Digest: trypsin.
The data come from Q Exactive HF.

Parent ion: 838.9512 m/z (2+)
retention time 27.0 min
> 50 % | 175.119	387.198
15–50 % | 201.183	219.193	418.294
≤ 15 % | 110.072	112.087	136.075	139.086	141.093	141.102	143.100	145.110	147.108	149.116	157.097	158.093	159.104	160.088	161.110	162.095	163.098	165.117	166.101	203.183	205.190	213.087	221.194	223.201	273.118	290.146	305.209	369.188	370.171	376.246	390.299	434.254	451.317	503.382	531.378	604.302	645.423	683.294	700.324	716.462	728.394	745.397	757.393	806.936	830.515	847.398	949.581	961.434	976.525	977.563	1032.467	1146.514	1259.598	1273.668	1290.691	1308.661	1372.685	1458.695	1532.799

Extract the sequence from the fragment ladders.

The precursor at m/z 838.9512, charge 2+, has a neutral mass of 1675.888 Da.

y ions read from the C-terminal end; the starting point is water plus a proton (19.018):
y1 175.119: +156.101 = R
y2 290.146: +115.027 = D
y3 387.198: +97.052 = P
y(n) 700.324: +313.126 = a gap, left open
y(n) 847.398: +147.074 = F
y(n) 961.434: +114.036 = N
y(n) 1032.467: +71.033 = A
y(n) 1146.514: +114.047 = N
y(n) 1259.598: +113.084 = L/I
From the final y ion to the full peptide (MH+): 417.30 = L/I with the terminal +304.21

Reading the b ions from the N-terminus, with a proton (1.007) as the start:
b1 418.294: +417.287 = L/I with the terminal +304.21
b2 531.378: +113.084 = L/I
b3 645.423: +114.045 = N
b4 716.462: +71.039 = A
b5 830.515: +114.053 = N
b(n) 1290.691: +460.176 = a gap, left open
From: last b ion; to: whole peptide (MH+ - H2O); difference: 368.19 = a gap, left open

Putting the steps together: [iTRAQ8plex]-LLNANF[gap 313.126]PDR. This is not a full sequence. Leu and Ile weigh the same, so both are written L.

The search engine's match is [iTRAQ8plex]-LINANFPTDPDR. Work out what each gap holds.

- PTD: calculated 313.127, observed 313.126
Its calculated mass is 1675.884 Da, and the precursor gives 1675.888.

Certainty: almost certain, 99%
Matched peaks: 112.087: imm(R-NH3), 158.093: y1-NH3, 175.119: y1, 213.087: int(DP), 273.118: y2-NH3, 290.146: y2, 305.209: tag ion, 369.188: y3-H2O, 370.171: y3-NH3, 387.198: y3, 390.299: a1, 418.294: b1, 503.382: a2, 531.378: b2, 645.423: b3, 683.294: y6-NH3, 700.324: y6, 716.462: b4, 830.515: b5, 847.398: y7, 949.581: a6, 961.434: y8, 977.563: b6, 1032.467: y9, 1146.514: y10, 1259.598: y11, 1273.668: b9-NH3, 1290.691: b9